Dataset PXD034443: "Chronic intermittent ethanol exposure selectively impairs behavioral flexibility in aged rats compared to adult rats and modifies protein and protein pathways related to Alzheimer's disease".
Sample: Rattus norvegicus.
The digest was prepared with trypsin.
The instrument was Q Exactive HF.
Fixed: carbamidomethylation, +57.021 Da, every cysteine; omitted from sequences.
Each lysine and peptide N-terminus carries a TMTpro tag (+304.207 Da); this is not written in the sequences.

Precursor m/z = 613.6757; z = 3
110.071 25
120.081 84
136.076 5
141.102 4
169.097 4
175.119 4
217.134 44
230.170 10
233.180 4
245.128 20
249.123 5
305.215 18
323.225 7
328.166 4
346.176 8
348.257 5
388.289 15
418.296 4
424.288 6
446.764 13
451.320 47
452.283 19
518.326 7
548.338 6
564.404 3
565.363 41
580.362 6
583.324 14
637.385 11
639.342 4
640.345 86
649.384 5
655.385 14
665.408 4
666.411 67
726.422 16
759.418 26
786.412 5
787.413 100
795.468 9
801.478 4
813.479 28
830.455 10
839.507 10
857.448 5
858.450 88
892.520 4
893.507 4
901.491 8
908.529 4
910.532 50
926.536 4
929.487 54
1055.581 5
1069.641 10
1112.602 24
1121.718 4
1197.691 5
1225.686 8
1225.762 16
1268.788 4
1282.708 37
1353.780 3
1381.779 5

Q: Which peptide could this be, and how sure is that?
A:
  FMGFAAPFTNK	99%

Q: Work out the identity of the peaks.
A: 120.081 -> imm F, 141.102 -> AP-CO internal, 169.097 -> AP internal, 217.134 -> PF-CO internal, 245.128 -> PF internal, 249.123 -> FT internal, 305.215 -> cleaved tag, 328.166 -> PFT-H2O internal, 346.176 -> PFT internal, 424.288 -> a1+, 446.764 -> y5-H2O++, 451.320 -> y1+, 452.283 -> b1+, 548.338 -> y2-NH3+, 565.363 -> y2+, 583.324 -> b2+, 640.345 -> b3+, 649.384 -> y3-NH3+, 666.411 -> y3+, 759.418 -> a4+, 787.413 -> b4+, 795.468 -> y4-H2O+, 813.479 -> y4+, 830.455 -> a5+, 858.450 -> b5+, 892.520 -> y5-H2O+, 893.507 -> y5-NH3+, 901.491 -> a6+, 910.532 -> y5+, 929.487 -> b6+

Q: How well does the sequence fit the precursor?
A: m/z (calc) = 613.6755; error = +0.4 ppm.

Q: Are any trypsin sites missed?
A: No site was missed.

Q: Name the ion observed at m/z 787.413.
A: At m/z 787.413: b4+, corresponding to the first 4 residues (FMGF), charge 1+.